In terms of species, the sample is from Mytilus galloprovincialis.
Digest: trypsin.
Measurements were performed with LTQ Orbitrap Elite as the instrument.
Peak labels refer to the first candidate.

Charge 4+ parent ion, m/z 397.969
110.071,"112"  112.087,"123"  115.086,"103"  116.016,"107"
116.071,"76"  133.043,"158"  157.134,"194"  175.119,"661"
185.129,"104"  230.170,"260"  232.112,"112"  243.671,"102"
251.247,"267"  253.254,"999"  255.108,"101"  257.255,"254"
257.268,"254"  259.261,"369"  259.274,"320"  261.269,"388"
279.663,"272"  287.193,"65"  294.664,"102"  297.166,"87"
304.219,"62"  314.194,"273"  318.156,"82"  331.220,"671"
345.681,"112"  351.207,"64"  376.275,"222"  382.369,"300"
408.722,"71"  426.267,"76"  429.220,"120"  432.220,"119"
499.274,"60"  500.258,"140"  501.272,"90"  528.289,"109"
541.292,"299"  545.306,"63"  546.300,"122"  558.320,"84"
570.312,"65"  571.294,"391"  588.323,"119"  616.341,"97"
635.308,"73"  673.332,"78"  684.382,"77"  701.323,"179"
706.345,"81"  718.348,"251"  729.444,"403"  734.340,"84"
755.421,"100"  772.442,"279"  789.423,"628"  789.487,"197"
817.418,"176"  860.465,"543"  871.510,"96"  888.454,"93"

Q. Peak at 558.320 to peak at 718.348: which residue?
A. Difference 160.028, in line with cysteine (C) with carbamidomethylation (residue mass 160.031).

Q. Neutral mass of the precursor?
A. It comes to 1587.847 Da, via (m/z − 1.00728) × 4.

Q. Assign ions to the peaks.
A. 175.119 [y1]; 331.220 [y2]; 588.323 [y5]; 294.664 [y5^2+]; 351.207 [y6^2+]; 772.442 [y7]; 871.510 [y8]; 287.193 [b1]; 558.320 [b3]; 279.663 [b3^2+]; 718.348 [b4]; 817.418 [b5]; 888.454 [b6]; 501.272 [b7^2+]; 314.194 [y2-NH3]; 429.220 [y3-NH3]; 499.274 [y4-H2O]; 500.258 [y4-NH3]; 570.312 [y5-H2O]; 571.294 [y5-NH3]; 684.382 [y6-NH3]; 755.421 [y7-NH3]; 426.267 [b2-NH3]; 541.292 [b3-NH3]; 701.323 [b4-NH3]; 789.423 [a5]; 860.465 [a6]; 112.087 [imm(R-NH3)]; 133.043 [imm(C(cam))]; 230.170 [cleaved tag]

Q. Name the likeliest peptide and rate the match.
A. [TMT6plex]-GRDC[Carbamidomethyl]VAIAADRR (confidence 99%)

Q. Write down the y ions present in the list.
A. y1, y2, y5, y6, y7 and y8.

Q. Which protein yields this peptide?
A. Proteasome subunit beta (MGAL_10B071160, A0A8B6BEW3), residues 16 to 27.